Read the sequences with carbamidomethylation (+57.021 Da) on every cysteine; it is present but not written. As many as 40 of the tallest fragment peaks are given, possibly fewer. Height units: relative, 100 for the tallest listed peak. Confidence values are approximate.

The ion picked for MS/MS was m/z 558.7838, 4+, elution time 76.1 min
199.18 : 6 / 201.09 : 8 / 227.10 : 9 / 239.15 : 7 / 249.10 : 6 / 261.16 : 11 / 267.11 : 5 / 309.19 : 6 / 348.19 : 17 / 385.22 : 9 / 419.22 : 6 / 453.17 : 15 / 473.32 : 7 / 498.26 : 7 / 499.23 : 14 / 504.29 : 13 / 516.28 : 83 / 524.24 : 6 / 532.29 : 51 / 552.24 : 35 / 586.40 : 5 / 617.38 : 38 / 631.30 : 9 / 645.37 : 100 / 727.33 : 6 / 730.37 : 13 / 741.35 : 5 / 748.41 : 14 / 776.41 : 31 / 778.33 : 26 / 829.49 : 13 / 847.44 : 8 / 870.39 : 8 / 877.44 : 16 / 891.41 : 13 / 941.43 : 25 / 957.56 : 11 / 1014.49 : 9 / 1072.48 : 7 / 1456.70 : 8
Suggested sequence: VREFLMAEIEHFVDPASNK
Reliability: firm
Also possible: none found
Modified residues: none
Molecular formula: C100H154N26O30S
Calculated mass: 2231.1045 Da
Precursor error: +0.7 ppm
Matched intensity: 70%
Bond coverage: 13 of 18
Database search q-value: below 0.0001
From protein: glycine--tRNA ligase (SMACR_08842, A0A8S8ZGD1)
Precursor neutral mass: 2231.106 Da
Assigned peaks:
int. AE: 201.09
b2-NH3: 239.15
int. EH-H2O: 249.10
y2: 261.16
int. EH: 267.11
y3: 348.19
b3: 385.22
y4: 419.22
y5-H2O: 498.26
y9-NH3++: 499.23
a4: 504.29
y5: 516.28
b4: 532.29
a5: 617.38
y6: 631.30
b5: 645.37
y7: 730.37
a6: 748.41
b6: 776.41
b7: 847.44
y8: 877.44
y9: 1014.49
y13: 1456.70

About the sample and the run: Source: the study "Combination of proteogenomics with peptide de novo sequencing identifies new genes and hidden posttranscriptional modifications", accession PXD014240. The specimen is from Sordaria macrospora. Digestion: trypsin.